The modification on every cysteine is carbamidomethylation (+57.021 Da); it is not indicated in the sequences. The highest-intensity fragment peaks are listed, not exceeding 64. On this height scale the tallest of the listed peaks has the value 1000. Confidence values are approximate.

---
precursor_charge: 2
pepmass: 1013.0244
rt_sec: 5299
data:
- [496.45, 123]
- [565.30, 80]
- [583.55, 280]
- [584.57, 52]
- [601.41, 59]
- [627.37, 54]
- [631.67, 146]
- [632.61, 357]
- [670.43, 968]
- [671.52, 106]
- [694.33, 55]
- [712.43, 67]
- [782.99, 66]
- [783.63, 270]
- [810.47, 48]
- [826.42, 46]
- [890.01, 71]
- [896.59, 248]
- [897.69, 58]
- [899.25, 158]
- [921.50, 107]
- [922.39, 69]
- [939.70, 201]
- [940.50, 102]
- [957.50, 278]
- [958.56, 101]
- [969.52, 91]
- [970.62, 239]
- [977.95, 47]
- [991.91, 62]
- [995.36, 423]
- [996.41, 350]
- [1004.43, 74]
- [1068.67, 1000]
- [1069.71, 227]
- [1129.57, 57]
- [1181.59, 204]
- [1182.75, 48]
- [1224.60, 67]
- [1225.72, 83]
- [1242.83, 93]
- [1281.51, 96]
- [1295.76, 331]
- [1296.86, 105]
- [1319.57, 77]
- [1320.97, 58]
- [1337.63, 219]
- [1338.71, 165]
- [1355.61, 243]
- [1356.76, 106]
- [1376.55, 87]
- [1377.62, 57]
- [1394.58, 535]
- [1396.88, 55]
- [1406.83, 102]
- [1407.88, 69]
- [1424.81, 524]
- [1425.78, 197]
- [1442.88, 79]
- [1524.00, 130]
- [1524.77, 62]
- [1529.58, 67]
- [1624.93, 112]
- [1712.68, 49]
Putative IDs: {"VETATVENIGDLLSSSIDR(+6.02)": 0.99}
Formula: C78[13C]6H143N23O34; Monoisotopic mass: 2024.0369 Da; Share of listed intensity explained: 64%; Backbone bonds with an ion: 12 of 18; Source protein: Isoform 2 of Inhibitor of nuclear factor kappa-B kinase-interacting protein (Ikbip, Q9DBZ1-2)
Fragment assignments:
* 496.45 = y4
* 565.30 = y5-H2O
* 583.55 = y5 or b6-H2O
* 601.41 = b6
* 670.43 = y6
* 671.52 = y6 M+1
* 712.43 = b7-H2O
* 783.63 = y7
* 826.42 = b8-H2O
* 890.01 = y17-H2O++
* 896.59 = y8
* 897.69 = y8 M+1
* 899.25 = y17++
* 939.70 = b9-H2O
* 957.50 = b9
* 958.56 = b9 M+1
* 1068.67 = y10
* 1069.71 = y10 M+1
* 1129.57 = b11
* 1181.59 = y11
* 1182.75 = y11 M+1
* 1224.60 = b12-H2O
* 1225.72 = b12-NH3
* 1242.83 = b12
* 1295.76 = y12
* 1296.86 = y12 M+1
* 1337.63 = b13-H2O
* 1355.61 = b13
* 1356.76 = b13 M+1
* 1406.83 = y13-H2O
* 1424.81 = y13
* 1442.88 = b14
* 1524.00 = y14
* 1624.93 = y15

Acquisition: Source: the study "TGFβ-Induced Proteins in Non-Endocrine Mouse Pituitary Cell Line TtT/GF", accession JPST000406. The sample derives from Mus musculus. Sample details: strain: TtT/GF; material: cultured cells; silac mix: vehicle (light) and SB431542 TGFβ receptor I inhibitor (heavy); fraction: fraction 2. The protease used was trypsin. The measurements were made on LTQ Orbitrap. The fragment scans are low resolution (about ±0.5 m/z).